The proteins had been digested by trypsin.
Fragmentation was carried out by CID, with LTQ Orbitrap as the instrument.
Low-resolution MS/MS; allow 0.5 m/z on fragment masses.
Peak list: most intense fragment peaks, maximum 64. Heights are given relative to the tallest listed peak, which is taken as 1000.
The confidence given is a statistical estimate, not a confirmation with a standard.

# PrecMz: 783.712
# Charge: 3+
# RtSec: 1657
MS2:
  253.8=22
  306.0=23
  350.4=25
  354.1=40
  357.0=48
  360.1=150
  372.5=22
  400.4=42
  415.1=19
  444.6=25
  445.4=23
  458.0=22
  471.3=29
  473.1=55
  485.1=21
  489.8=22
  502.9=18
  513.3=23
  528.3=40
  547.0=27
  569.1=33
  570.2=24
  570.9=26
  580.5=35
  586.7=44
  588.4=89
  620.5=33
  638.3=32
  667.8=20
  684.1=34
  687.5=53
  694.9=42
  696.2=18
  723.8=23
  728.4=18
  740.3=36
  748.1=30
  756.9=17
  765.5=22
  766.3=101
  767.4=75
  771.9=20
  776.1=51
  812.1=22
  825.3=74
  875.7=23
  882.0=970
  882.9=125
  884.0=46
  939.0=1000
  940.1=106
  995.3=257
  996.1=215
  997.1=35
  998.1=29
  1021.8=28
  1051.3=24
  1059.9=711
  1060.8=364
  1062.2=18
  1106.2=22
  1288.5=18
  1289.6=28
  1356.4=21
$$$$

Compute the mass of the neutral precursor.
Applying (m/z − 1.00728) × 3 yields 2348.114 Da.

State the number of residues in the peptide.
The peptide has 19 residues.

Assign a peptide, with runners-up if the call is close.
  TEEINPQYSQEELENIKER (99%)

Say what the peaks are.
360.1 b3, 473.1 b4, 580.5 y9²⁺, 588.4 y14³⁺, 882.0 y14²⁺, 939.0 y15²⁺, 995.3 y16²⁺, 1059.9 y17²⁺

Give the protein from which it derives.
Metal-sulfur cluster biosynthetic enzyme (C8U37_1265, A0A2T5IAD0), residues 2 to 20.

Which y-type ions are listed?
y9, y14, y15, y16 and y17.

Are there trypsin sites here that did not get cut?
The peptide has 1, after K17.

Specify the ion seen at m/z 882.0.
mz=882.0; ion=y14²⁺; description=the last 14 residues (PQYSQEELENIKER), charge 2+